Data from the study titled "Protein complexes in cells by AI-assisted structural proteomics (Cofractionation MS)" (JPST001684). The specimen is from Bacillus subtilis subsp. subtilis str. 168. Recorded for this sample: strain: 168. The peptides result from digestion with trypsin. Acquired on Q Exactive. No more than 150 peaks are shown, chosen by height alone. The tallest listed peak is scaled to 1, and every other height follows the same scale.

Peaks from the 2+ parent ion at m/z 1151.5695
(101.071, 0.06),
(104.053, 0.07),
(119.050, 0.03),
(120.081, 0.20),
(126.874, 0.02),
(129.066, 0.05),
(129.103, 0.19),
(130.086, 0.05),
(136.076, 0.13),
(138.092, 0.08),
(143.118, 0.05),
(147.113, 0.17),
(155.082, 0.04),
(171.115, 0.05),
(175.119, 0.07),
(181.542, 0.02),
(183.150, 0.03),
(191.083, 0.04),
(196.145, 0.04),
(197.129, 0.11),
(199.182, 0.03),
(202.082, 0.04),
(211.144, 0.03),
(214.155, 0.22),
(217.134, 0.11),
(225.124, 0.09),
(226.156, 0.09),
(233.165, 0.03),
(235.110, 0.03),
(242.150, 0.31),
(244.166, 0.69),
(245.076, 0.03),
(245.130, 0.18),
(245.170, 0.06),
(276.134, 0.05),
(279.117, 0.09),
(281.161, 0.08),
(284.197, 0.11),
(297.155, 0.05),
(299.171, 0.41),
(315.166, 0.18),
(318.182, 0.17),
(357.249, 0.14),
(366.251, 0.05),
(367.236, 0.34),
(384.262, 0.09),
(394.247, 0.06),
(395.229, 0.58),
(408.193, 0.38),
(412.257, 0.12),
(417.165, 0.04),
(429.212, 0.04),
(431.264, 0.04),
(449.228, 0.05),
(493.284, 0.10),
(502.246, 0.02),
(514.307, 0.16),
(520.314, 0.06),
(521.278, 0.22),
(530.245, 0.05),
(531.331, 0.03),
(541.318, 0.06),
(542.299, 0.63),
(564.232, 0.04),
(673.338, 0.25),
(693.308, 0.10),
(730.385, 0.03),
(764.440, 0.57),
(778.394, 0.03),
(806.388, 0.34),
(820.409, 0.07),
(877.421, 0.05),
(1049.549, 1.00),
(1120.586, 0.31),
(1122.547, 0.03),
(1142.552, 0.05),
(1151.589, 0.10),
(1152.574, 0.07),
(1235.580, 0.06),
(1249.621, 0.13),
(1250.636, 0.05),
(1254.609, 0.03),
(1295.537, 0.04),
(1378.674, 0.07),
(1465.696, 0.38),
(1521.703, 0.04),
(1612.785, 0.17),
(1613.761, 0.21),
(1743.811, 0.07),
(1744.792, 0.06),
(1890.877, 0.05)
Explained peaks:
| m/z | ion |
|---|---|
| 101.071 | a1 |
| 104.053 | M immonium |
| 120.081 | F immonium |
| 129.103 | y1-18 |
| 130.086 | y1-17 |
| 136.076 | Y immonium |
| 143.118 | internal-LG-28 |
| 147.113 | y1 |
| 155.082 | internal-PG |
| 171.115 | internal-LG |
| 183.150 | internal-LP-28 |
| 211.144 | internal-LP |
| 214.155 | a2 |
| 217.134 | internal-PF-28 |
| 225.124 | b2-17 |
| 226.156 | y2-18 |
| 235.110 | internal-FS |
| 242.150 | b2 |
| 244.166 | y2 |
| 245.130 | internal-PF |
| 245.170 | y2 iso1 |
| 279.117 | internal-FM |
| 281.161 | b3-18 |
| 284.197 | internal-LGL |
| 299.171 | b3 |
| 318.182 | internal-GLF |
| 357.249 | y3 |
| 384.262 | a4 |
| 394.247 | b4-18 |
| 395.229 | b4-17 |
| 408.193 | internal-PFY |
| 412.257 | b4 |
| 417.165 | internal-SEEA |
| 431.264 | internal-LGLF |
| 520.314 | y4 |
| 521.278 | internal-PFYL |
| 530.245 | internal-PGMPF |
| 541.318 | b5-18 |
| 542.299 | b5-17 |
| 673.338 | b6-17 |
| 693.308 | internal-PGMPFY |
| 764.440 | y6 |
| 820.409 | b7-17 |
| 1049.549 | y9 |
| 1120.586 | y10 |
| 1142.552 | prec-18(2+) |
| 1235.580 | b11-18 |
| 1249.621 | y11 |
| 1378.674 | y12 |
| 1465.696 | y13 |
| 1612.785 | y14 |
| 1743.811 | y15 |
| 1890.877 | y16 |
Proposed peptide: QLGLFMFSEEAPGMPFYLPK, probability 99%
Mods: none
Elemental formula: C110H160N22O28S2
Monoisotopic mass: 2301.1214 Da
Mass error: +1.3 ppm
Share of listed intensity explained: 77%
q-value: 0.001
Source protein: Threonine--tRNA ligase 2 (thrZ, P18256)
Residues: 252-271
Species: Bacillus subtilis